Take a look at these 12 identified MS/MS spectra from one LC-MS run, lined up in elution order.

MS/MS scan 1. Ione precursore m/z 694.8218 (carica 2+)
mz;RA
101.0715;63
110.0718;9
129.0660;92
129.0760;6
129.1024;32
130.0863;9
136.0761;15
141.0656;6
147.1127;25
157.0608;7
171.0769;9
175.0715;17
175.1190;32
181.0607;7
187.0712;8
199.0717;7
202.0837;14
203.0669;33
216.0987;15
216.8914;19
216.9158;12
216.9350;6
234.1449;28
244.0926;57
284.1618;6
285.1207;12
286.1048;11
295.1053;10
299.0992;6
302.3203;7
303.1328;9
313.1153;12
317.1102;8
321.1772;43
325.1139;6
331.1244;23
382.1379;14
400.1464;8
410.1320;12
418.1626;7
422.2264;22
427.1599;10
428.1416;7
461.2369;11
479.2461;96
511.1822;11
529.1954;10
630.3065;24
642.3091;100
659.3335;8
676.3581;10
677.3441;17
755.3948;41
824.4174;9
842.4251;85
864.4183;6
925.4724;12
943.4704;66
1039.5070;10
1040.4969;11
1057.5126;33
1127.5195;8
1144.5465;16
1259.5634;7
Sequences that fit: {"GADSNTSLYGTSSK at M+1": "almost certain, 99%"}
Labelled peaks:
| m/z | ion |
|---|---|
| 147.1127 | y1 |
| 234.1449 | y2 |
| 321.1772 | y3 |
| 422.2264 | y4 |
| 479.2461 | y5 |
| 642.3091 | y6 |
| 755.3948 | y7 |
| 842.4251 | y8 |
| 943.4704 | y9 |
| 1057.5126 | y10 |
| 1144.5465 | y11 |
| 1259.5634 | y12 |
| 129.0660 | b2 |
| 244.0926 | b3 |
| 331.1244 | b4 |
| 129.1024 | y1-H2O |
| 130.0863 | y1-NH3 |
| 461.2369 | y5-H2O |
| 824.4174 | y8-H2O |
| 1039.5070 | y10-H2O |
| 1040.4969 | y10-NH3 |
| 1127.5195 | y11-NH3 |
| 313.1153 | b4-H2O |
| 427.1599 | b5-H2O |
| 428.1416 | b5-NH3 |
| 101.0715 | a2 |
| 216.0987 | a3 |
| 157.0608 | internal-SS-H2O |
| 175.0715 | internal-SS |
| 187.0712 | internal-AD |
| 202.0837 | internal-SN |
| 203.0669 | internal-DS |
| 299.0992 | internal-DSN-H2O |
| 317.1102 | internal-DSN |
| 136.0761 | imm(Y) |

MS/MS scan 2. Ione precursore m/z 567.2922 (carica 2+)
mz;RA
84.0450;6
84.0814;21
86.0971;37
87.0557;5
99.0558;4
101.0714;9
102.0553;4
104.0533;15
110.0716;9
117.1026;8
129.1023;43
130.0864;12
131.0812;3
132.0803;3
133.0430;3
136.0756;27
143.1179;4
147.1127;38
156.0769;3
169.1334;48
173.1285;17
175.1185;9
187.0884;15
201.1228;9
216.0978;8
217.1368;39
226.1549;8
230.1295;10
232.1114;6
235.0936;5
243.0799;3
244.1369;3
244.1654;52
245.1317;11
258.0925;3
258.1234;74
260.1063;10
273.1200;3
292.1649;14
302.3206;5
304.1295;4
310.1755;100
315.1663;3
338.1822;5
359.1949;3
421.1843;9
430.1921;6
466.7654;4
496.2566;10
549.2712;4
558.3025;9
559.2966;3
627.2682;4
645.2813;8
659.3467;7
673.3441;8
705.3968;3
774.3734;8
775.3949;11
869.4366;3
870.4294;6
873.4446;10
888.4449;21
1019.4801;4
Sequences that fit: {"LMSQTNVDPK at M+1": "highly likely, 90%"}
Labelled peaks:
| m/z | ion |
|---|---|
| 147.1127 | y1 |
| 244.1654 | y2 |
| 359.1949 | y3 |
| 673.3441 | y6 |
| 888.4449 | y8 |
| 1019.4801 | y9 |
| 245.1317 | b2 |
| 774.3734 | b7 |
| 129.1023 | y1-H2O |
| 130.0864 | y1-NH3 |
| 226.1549 | y2-H2O |
| 870.4294 | y8-H2O |
| 217.1368 | a2 |
| 315.1663 | internal-TNV |
| 430.1921 | internal-TNVD |
| 84.0450 | imm(Q-NH3) |
| 84.0814 | imm(K-NH3) |
| 86.0971 | imm(L/I) |
| 87.0557 | imm(N) |
| 101.0714 | imm(Q) |
| 104.0533 | imm(M) |

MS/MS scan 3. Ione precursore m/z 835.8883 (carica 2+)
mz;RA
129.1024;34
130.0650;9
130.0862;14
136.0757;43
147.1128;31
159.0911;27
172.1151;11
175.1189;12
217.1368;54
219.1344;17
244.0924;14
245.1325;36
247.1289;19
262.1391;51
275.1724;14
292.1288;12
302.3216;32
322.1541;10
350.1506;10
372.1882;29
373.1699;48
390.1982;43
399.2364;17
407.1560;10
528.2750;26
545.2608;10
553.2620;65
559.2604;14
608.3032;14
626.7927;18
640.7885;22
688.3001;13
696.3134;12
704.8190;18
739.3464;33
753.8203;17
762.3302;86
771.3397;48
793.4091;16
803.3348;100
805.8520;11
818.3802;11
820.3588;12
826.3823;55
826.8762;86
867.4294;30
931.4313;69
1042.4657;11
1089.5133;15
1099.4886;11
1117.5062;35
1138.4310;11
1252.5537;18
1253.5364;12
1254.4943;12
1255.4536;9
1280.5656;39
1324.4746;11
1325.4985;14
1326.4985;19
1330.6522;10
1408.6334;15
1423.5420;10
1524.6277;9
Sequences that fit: {"RLEEC[+57.0215]DKWYQDK at M+1": "almost certain, 99%"}
Labelled peaks:
| m/z | ion |
|---|---|
| 147.1128 | y1 |
| 262.1391 | y2 |
| 390.1982 | y3 |
| 553.2620 | y4 |
| 739.3464 | y5 |
| 867.4294 | y6 |
| 399.2364 | b3 |
| 528.2750 | b4 |
| 688.3001 | b5 |
| 803.3348 | b6 |
| 931.4313 | b7 |
| 1117.5062 | b8 |
| 559.2604 | b8^2+ |
| 1280.5656 | b9 |
| 640.7885 | b9^2+ |
| 1408.6334 | b10 |
| 704.8190 | b10^2+ |
| 762.3302 | b11^2+ |
| 129.1024 | y1-H2O |
| 130.0862 | y1-NH3 |
| 372.1882 | y3-H2O |
| 373.1699 | y3-NH3 |
| 1253.5364 | y9-H2O |
| 1254.4943 | y9-NH3 |
| 1099.4886 | b8-H2O |
| 696.3134 | b10-NH3^2+ |
| 753.8203 | b11-NH3^2+ |
| 1089.5133 | a8 |
| 826.3823 | parent-H2O^2+ |
| 826.8762 | parent-NH3^2+ |
| 244.0924 | internal-QD |
| 292.1288 | internal-YQ |
| 322.1541 | internal-WY-CO |
| 350.1506 | internal-WY |
| 407.1560 | internal-YQD |
| 136.0757 | imm(Y) |
| 159.0911 | imm(W) |

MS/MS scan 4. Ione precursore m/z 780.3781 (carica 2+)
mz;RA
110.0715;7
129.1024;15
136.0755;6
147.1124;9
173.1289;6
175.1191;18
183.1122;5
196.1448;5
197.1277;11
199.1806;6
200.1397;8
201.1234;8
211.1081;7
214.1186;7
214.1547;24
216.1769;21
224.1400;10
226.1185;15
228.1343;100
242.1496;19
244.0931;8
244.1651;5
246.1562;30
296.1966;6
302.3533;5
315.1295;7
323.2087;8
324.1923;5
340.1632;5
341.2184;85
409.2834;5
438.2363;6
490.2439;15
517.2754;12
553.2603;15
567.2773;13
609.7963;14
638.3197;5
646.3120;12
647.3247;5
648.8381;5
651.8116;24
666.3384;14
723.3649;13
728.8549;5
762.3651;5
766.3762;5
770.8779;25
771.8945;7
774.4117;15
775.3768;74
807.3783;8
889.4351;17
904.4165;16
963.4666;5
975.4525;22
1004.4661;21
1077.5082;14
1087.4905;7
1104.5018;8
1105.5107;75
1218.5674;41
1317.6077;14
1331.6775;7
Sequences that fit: {"QLVNEAEPSTPMSR at M+1": "almost certain, 99%"}
Labelled peaks:
| m/z | ion |
|---|---|
| 175.1191 | y1 |
| 490.2439 | y4 |
| 775.3768 | y7 |
| 904.4165 | y8 |
| 975.4525 | y9 |
| 1104.5018 | y10 |
| 1317.6077 | y12 |
| 242.1496 | b2 |
| 341.2184 | b3 |
| 224.1400 | b2-H2O |
| 323.2087 | b3-H2O |
| 324.1923 | b3-NH3 |
| 438.2363 | b4-NH3 |
| 567.2773 | b5-NH3 |
| 638.3197 | b6-NH3 |
| 766.3762 | b7-H2O |
| 214.1547 | a2 |
| 770.8779 | parent-H2O^2+ |
| 315.1295 | internal-NEA |
| 1105.5107 | y10 isotope |

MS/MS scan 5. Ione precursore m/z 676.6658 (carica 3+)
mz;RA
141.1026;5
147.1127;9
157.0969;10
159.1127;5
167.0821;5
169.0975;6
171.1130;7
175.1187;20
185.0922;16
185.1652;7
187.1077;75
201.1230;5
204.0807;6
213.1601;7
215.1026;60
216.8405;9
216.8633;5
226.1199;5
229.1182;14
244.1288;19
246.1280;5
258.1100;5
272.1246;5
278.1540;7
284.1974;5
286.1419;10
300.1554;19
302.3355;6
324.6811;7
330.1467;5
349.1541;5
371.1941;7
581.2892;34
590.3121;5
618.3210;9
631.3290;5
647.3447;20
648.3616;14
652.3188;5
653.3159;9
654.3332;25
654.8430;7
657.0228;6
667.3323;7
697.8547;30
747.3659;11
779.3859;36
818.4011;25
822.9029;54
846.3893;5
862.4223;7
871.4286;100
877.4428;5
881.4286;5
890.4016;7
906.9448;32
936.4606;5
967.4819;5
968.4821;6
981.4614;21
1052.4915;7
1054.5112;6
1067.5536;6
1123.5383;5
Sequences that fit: {"DVAPSYSGAVTTTEPGYRR at M+1": "almost certain, 99%"}
Labelled peaks:
| m/z | ion |
|---|---|
| 175.1187 | y1 |
| 648.3616 | y5 |
| 324.6811 | y5^2+ |
| 590.3121 | y10^2+ |
| 654.3332 | y12^2+ |
| 697.8547 | y13^2+ |
| 779.3859 | y14^2+ |
| 822.9029 | y15^2+ |
| 871.4286 | y16^2+ |
| 581.2892 | y16^3+ |
| 906.9448 | y17^2+ |
| 215.1026 | b2 |
| 286.1419 | b3 |
| 631.3290 | y5-NH3 |
| 862.4223 | y16-H2O^2+ |
| 187.1077 | a2 |
| 141.1026 | internal-AP-CO |
| 157.0969 | internal-PS-CO |
| 167.0821 | internal-PS-H2O |
| 169.0975 | internal-AP |
| 171.1130 | internal-VA |
| 185.0922 | internal-PS |
| 201.1230 | internal-VT |

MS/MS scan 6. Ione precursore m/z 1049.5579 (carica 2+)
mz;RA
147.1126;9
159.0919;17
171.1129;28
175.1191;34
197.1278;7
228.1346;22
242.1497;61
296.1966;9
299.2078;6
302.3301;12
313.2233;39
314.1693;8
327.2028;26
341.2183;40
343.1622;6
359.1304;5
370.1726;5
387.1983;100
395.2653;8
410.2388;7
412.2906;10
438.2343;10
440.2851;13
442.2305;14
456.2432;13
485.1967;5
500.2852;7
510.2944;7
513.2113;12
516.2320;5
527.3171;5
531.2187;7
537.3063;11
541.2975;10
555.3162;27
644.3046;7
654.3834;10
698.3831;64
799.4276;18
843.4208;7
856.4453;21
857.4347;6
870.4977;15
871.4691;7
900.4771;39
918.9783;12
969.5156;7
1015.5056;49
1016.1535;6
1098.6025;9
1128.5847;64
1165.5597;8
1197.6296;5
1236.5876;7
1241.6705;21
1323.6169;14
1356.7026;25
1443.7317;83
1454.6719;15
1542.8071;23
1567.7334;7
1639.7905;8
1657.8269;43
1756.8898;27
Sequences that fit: {"IGAVVDVSDIIDTTPTIPDR at M+1": "almost certain, 99%"}
Labelled peaks:
| m/z | ion |
|---|---|
| 175.1191 | y1 |
| 387.1983 | y3 |
| 500.2852 | y4 |
| 698.3831 | y6 |
| 799.4276 | y7 |
| 900.4771 | y8 |
| 1015.5056 | y9 |
| 1128.5847 | y10 |
| 1241.6705 | y11 |
| 1356.7026 | y12 |
| 1443.7317 | y13 |
| 1542.8071 | y14 |
| 1657.8269 | y15 |
| 1756.8898 | y16 |
| 171.1129 | b2 |
| 242.1497 | b3 |
| 341.2183 | b4 |
| 440.2851 | b5 |
| 555.3162 | b6 |
| 654.3834 | b7 |
| 856.4453 | b9 |
| 969.5156 | b10 |
| 1197.6296 | b12 |
| 370.1726 | y3-NH3 |
| 537.3063 | b6-H2O |
| 313.2233 | a4 |
| 412.2906 | a5 |
| 527.3171 | a6 |
| 228.1346 | internal-GAV |
| 314.1693 | internal-VVD |
| 327.2028 | internal-GAVV |

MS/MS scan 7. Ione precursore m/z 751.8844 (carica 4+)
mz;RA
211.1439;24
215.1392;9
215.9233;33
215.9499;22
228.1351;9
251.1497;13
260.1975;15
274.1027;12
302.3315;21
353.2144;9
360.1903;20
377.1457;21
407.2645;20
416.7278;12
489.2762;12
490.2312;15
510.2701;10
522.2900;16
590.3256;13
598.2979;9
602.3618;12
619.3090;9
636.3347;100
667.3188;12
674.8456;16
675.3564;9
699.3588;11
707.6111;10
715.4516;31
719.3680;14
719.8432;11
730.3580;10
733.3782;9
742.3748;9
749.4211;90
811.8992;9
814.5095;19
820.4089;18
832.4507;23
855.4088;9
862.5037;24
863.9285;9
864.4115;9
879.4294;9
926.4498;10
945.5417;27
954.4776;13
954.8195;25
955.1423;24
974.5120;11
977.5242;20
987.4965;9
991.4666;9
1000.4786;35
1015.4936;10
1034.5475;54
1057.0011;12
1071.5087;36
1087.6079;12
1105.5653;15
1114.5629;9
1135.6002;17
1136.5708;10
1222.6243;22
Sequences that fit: {"AAPLLEHELLC[+57.0215]KDYQSTGDLINDFLK at M+1": "almost certain, 99%"}
Labelled peaks:
| m/z | ion |
|---|---|
| 260.1975 | y2 |
| 407.2645 | y3 |
| 522.2900 | y4 |
| 636.3347 | y5 |
| 749.4211 | y6 |
| 862.5037 | y7 |
| 977.5242 | y8 |
| 489.2762 | y8^2+ |
| 1034.5475 | y9 |
| 1135.6002 | y10 |
| 1222.6243 | y11 |
| 1015.4936 | y17^2+ |
| 1136.5708 | y19^2+ |
| 954.4776 | y24^3+ |
| 353.2144 | b4 |
| 974.5120 | b9 |
| 1087.6079 | b10 |
| 1071.5087 | b19^2+ |
| 619.3090 | y5-NH3 |
| 926.4498 | b16-NH3^2+ |
| 211.1439 | internal-PL |
| 228.1351 | internal-IN |
| 274.1027 | internal-TGD |
| 377.1457 | internal-NDF |
| 490.2312 | internal-INDF |
| 590.3256 | internal-PLLEH |
| 719.3680 | internal-PLLEHE |
| 954.8195 | y24^3+ isotope |

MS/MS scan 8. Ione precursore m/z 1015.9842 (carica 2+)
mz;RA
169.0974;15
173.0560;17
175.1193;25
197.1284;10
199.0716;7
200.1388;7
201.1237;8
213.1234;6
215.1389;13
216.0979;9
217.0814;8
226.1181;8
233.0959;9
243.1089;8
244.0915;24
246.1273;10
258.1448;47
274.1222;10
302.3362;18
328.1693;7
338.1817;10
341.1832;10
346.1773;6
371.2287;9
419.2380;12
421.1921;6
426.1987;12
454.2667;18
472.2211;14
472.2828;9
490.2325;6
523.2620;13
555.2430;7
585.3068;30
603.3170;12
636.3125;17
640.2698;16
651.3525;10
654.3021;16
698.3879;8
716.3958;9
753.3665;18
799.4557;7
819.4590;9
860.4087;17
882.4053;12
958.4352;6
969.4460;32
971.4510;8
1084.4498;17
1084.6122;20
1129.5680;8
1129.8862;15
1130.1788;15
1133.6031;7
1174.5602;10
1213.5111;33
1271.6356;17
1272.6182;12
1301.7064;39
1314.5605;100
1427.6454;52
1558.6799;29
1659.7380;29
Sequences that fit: {"SGLLTMITEDSEVMNAYR at M+1": "almost certain, 99%"}
Labelled peaks:
| m/z | ion |
|---|---|
| 175.1193 | y1 |
| 338.1817 | y2 |
| 523.2620 | y4 |
| 654.3021 | y5 |
| 753.3665 | y6 |
| 882.4053 | y7 |
| 969.4460 | y8 |
| 1213.5111 | y10 |
| 1314.5605 | y11 |
| 1427.6454 | y12 |
| 1558.6799 | y13 |
| 1659.7380 | y14 |
| 258.1448 | b3 |
| 371.2287 | b4 |
| 603.3170 | b6 |
| 716.3958 | b7 |
| 454.2667 | b5-H2O |
| 585.3068 | b6-H2O |
| 698.3879 | b7-H2O |
| 197.1284 | internal-LT-H2O |
| 199.0716 | internal-SE-H2O |
| 215.1389 | internal-LT |
| 217.0814 | internal-SE |
| 233.0959 | internal-TM |
| 328.1693 | internal-LTM-H2O |
| 346.1773 | internal-LTM |

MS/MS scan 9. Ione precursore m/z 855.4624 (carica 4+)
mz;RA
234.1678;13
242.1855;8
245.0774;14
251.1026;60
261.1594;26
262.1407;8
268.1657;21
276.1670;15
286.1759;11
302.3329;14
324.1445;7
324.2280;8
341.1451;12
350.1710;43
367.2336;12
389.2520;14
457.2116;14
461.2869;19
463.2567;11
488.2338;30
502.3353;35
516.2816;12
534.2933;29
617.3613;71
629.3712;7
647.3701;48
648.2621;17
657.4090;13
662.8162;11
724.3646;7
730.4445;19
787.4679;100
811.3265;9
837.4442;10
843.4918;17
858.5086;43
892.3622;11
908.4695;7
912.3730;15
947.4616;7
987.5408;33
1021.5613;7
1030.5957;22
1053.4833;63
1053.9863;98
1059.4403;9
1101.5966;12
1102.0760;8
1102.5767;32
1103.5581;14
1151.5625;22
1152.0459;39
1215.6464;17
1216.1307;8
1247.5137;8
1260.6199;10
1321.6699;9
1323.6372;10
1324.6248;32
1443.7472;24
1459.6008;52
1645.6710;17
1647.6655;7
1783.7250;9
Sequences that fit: {"SYVLALKPSAPQDLSQKFPMLDEAGIDLLTR at M+2": "highly likely, 90%"}
Labelled peaks:
| m/z | ion |
|---|---|
| 276.1670 | y2 |
| 389.2520 | y3 |
| 502.3353 | y4 |
| 617.3613 | y5 |
| 730.4445 | y6 |
| 787.4679 | y7 |
| 858.5086 | y8 |
| 987.5408 | y9 |
| 1102.5767 | y10 |
| 1215.6464 | y11 |
| 1443.7472 | y13 |
| 1321.6699 | y24^2+ |
| 251.1026 | b2 |
| 350.1710 | b3 |
| 463.2567 | b4 |
| 534.2933 | b5 |
| 647.3701 | b6 |
| 1030.5957 | b10 |
| 1101.5966 | b20^2+ |
| 516.2816 | b5-H2O |
| 629.3712 | b6-H2O |
| 242.1855 | internal-LK |
| 245.0774 | internal-DE |
| 341.1451 | internal-PQD |
| 457.2116 | internal-PMLD |

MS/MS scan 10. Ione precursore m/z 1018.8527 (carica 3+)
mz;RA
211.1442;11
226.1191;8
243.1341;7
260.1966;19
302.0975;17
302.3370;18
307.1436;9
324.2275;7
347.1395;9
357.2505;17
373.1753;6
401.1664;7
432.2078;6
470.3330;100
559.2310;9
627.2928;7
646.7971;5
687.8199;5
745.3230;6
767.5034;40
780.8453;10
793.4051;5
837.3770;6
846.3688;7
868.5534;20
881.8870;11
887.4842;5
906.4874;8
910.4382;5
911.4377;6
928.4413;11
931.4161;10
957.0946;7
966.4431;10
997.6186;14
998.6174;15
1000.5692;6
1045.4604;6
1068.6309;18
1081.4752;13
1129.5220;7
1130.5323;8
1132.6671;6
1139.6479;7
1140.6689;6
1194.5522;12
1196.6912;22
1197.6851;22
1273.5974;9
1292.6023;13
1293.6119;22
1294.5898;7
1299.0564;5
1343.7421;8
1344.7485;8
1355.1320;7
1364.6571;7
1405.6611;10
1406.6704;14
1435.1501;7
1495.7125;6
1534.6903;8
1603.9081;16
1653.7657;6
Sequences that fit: {"FDHGGISTLSNYLESSFGAAETPSIPILK at M+3": "almost certain, 99%"}
Labelled peaks:
| m/z | ion |
|---|---|
| 260.1966 | y2 |
| 470.3330 | y4 |
| 767.5034 | y7 |
| 868.5534 | y8 |
| 1068.6309 | y10 |
| 1139.6479 | y11 |
| 1196.6912 | y12 |
| 1343.7421 | y13 |
| 627.2928 | b6 |
| 928.4413 | b9 |
| 1129.5220 | b11 |
| 1292.6023 | b12 |
| 646.7971 | b12^2+ |
| 1405.6611 | b13 |
| 1534.6903 | b14 |
| 910.4382 | b9-H2O |
| 846.3688 | b16-NH3^2+ |
| 211.1442 | internal-IP |
| 243.1341 | internal-LE |
| 324.2275 | internal-IPI |
| 911.4377 | b9-H2O isotope |
| 1130.5323 | b11 isotope |
| 1197.6851 | y12 isotope |
| 1293.6119 | b12 isotope |
| 1344.7485 | y13 isotope |
| 1406.6704 | b13 isotope |

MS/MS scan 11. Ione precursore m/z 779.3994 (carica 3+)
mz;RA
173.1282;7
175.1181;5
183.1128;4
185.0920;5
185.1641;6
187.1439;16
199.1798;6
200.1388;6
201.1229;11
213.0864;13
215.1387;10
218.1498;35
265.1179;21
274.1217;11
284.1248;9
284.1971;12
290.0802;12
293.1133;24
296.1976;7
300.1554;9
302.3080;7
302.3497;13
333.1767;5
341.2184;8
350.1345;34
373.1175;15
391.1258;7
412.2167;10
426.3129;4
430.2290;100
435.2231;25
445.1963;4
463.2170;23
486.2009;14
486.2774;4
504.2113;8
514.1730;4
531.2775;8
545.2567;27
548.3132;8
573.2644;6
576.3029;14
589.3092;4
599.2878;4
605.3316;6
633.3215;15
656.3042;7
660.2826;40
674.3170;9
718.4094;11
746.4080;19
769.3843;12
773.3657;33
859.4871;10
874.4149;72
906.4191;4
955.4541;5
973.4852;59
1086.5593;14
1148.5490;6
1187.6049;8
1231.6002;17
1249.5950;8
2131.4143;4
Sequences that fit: {"YEGIIGILC[+57.0215]ETIVTLDDPDAK at M+1": "almost certain, 99%"}
Labelled peaks:
| m/z | ion |
|---|---|
| 218.1498 | y2 |
| 333.1767 | y3 |
| 430.2290 | y4 |
| 545.2567 | y5 |
| 660.2826 | y6 |
| 773.3657 | y7 |
| 874.4149 | y8 |
| 973.4852 | y9 |
| 1086.5593 | y10 |
| 1187.6049 | y11 |
| 293.1133 | b2 |
| 350.1345 | b3 |
| 463.2170 | b4 |
| 576.3029 | b5 |
| 633.3215 | b6 |
| 746.4080 | b7 |
| 859.4871 | b8 |
| 200.1388 | y2-H2O |
| 201.1229 | y2-NH3 |
| 412.2167 | y4-H2O |
| 1231.6002 | b11-H2O |
| 265.1179 | a2 |
| 435.2231 | a4 |
| 605.3316 | a6 |
| 718.4094 | a7 |
| 185.0920 | internal-DP-CO |
| 187.1439 | internal-TI-CO |
| 213.0864 | internal-DP |
| 215.1387 | internal-TI |
| 274.1217 | internal-LC[+57.0215] |
| 284.1248 | internal-PDA |
| 284.1971 | internal-GII |
| 290.0802 | internal-C[+57.0215]E |
| 300.1554 | internal-EGI |
| 341.2184 | internal-GIIG |
| 373.1175 | internal-C[+57.0215]ET-H2O |
| 391.1258 | internal-C[+57.0215]ET |
| 504.2113 | internal-LC[+57.0215]ET |

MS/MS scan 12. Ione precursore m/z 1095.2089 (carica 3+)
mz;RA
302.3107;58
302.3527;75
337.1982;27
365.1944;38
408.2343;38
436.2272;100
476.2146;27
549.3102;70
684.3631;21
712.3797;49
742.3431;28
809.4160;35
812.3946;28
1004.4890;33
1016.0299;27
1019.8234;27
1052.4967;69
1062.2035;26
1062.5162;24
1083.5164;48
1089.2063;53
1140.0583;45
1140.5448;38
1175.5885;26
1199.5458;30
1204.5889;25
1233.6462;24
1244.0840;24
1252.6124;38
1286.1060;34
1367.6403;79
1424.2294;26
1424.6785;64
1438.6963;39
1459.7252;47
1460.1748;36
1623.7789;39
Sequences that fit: {"LGGHAIYYELGANSNVGGKETVQDTAEVFSR at M+1": "highly likely, 90%"}
Labelled peaks:
| m/z | ion |
|---|---|
| 809.4160 | y7 |
| 1052.4967 | y9 |
| 1252.6124 | y11 |
| 1623.7789 | y15 |
| 812.3946 | y15^2+ |
| 1083.5164 | y21^2+ |
| 1140.0583 | y22^2+ |
| 1204.5889 | y23^2+ |
| 1286.1060 | y24^2+ |
| 1367.6403 | y25^2+ |
| 1459.7252 | y27^2+ |
| 365.1944 | b4 |
| 436.2272 | b5 |
| 549.3102 | b6 |
| 712.3797 | b7 |
| 1004.4890 | b9 |
| 337.1982 | a4 |
| 408.2343 | a5 |
| 1089.2063 | parent-NH3^3+ |

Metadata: The biological material was derived from Giardia duodenalis assemblage B. Peptides were produced with trypsin as the protease. The spectra come from Q Exactive HF, and fragmentation was by HCD.